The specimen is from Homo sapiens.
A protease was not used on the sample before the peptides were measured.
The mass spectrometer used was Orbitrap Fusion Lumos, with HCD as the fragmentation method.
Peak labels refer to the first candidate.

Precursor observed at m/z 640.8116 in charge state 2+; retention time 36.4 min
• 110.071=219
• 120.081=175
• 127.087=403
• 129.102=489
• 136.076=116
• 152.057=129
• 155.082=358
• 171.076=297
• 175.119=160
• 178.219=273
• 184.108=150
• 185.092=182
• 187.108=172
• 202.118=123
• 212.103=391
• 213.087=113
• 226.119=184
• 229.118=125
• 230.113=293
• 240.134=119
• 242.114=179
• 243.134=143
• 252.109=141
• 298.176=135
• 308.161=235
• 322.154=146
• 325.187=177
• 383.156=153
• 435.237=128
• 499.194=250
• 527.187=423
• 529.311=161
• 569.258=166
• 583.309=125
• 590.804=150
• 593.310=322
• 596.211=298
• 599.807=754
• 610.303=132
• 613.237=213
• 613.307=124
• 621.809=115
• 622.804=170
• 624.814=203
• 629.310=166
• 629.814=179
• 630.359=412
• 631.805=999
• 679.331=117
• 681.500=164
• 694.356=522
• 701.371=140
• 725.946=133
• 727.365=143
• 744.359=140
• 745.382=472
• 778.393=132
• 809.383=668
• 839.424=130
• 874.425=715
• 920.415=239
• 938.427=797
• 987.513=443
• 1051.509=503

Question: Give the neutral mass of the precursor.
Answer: Evaluating 2 × (m/z − 1.00728) gives 1279.609 Da.

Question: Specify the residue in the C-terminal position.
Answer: Arginine (R).

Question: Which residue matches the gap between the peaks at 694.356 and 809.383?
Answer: Delta = 115.027; match: aspartate (D) (residue mass 115.027).

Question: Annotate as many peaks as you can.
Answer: 175.119 y1, 322.154 y2, 435.237 y3, 593.310 y5, 694.356 y6, 809.383 y7, 938.427 y8, 1051.509 y9, 230.113 b2, 529.311 y5-CH4SO, 630.359 y6-CH4SO, 745.382 y7-CH4SO, 874.425 y8-CH4SO, 920.415 y8-H2O, 987.513 y9-CH4SO, 212.103 b2-H2O, 213.087 b2-NH3, 325.187 b3-H2O, 569.258 b5-H2O, 202.118 a2, 631.805 prec-H2O++

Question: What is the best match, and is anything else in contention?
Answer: QTIEDTGTIM(+15.99)R
P(correct): 0.99
Could also be: none close

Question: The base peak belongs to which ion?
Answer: You are looking at prec-H2O++ at m/z 631.805, which corresponds to the whole peptide after loss of water.

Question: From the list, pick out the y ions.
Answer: y1, y2, y3, y5, y6, y7, y8 and y9.